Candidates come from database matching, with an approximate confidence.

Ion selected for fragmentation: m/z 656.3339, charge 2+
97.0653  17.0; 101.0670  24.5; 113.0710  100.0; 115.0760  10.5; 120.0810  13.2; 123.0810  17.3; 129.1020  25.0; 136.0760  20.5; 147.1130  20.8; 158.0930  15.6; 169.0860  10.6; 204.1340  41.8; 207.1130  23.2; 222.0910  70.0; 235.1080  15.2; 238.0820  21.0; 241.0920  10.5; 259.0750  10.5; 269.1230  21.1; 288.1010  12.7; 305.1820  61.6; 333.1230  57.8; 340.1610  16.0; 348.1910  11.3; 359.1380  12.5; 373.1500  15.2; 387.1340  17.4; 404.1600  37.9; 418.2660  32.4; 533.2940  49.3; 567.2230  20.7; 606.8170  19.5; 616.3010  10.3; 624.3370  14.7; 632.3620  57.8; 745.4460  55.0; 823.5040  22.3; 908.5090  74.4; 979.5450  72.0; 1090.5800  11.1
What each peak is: 147.1130 is y_1 | 204.1340 is y_2 | 305.1820 is y_3 | 418.2660 is y_4 | 533.2940 is y_5 | 632.3620 is y_6 | 745.4460 is y_7 | 908.5090 is y_8 | 979.5450 is y_9 | 333.1230 is b_2 | 404.1600 is b_3 | 567.2230 is b_4 | 129.1020 is y_1-18 | 1090.5800 is y_10-17 | 269.1230 is b_2-64 | 340.1610 is b_3-64 | 387.1340 is b_3-17 | 624.3370 is precursor-64^2 | 207.1130 is int AY-28 | 235.1080 is int AY | 348.1910 is int AYL | 136.0760 is immonium Y
Candidates, best first:
1. (cam)-M(ox)QAYLVDITGK [fair]
Observed mass: 1310.653 Da

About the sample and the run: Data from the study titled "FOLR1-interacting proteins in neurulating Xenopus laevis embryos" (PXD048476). The sample was prepared from Xenopus laevis. enzyme=trypsin. The data come from Q Exactive.